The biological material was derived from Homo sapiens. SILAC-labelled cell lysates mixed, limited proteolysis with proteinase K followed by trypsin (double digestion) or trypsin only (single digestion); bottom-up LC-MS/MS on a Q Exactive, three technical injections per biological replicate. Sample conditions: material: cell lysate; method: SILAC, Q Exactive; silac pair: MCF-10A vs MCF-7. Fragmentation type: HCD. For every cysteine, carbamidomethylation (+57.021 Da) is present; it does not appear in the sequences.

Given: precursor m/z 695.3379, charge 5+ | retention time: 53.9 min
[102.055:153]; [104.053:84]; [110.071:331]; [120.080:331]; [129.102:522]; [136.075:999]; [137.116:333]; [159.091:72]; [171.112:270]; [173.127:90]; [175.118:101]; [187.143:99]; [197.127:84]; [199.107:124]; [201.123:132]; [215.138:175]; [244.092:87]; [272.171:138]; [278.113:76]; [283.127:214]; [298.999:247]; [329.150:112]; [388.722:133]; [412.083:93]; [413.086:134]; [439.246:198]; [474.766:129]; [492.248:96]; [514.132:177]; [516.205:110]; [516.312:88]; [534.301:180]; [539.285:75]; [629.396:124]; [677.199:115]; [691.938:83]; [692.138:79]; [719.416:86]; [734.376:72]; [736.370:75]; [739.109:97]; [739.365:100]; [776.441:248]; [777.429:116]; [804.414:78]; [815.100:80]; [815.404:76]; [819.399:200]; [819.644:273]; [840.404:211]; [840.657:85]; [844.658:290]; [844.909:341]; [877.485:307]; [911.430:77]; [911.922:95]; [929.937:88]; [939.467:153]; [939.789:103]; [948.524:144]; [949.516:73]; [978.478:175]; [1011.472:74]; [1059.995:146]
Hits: {"PTGTYHGDSDLQLDRISVYYNEATGGKYVPR": "90%"}
PTMs: none | Elemental formula: C153H230N42O51 | Error: -4.7 ppm | Matched intensity: 48% | Backbone bonds with an ion: 14 of 30 | Taxon: Homo sapiens | Measured neutral mass: 3471.653 Da
Fragment assignments: 102.055 imm. E | 110.071 imm. H | 136.075 imm. Y | 171.112 a_2 | 173.127 int(IS-CO) | 175.118 y_1 | 197.127 int(VP) | 199.107 b_2 | 201.123 int(IS) | 244.092 int(NE) | 272.171 y_2 | 278.113 int(YN) | 329.150 b_6++ | 388.722 y_7++ | 439.246 y_8++ | 474.766 y_9++ | 516.205 b_10++ | 534.301 y_4 | 539.285 y_10++ | 691.938 precursor-NH3^5 | 692.138 precursor-NH3^5 isotope | 719.416 y_6 | 734.376 y_19+++ | 776.441 y_7 | 877.485 y_8 | 939.467 y_25+++ | 948.524 y_9 | 978.478 b_18++ | 1059.995 b_19++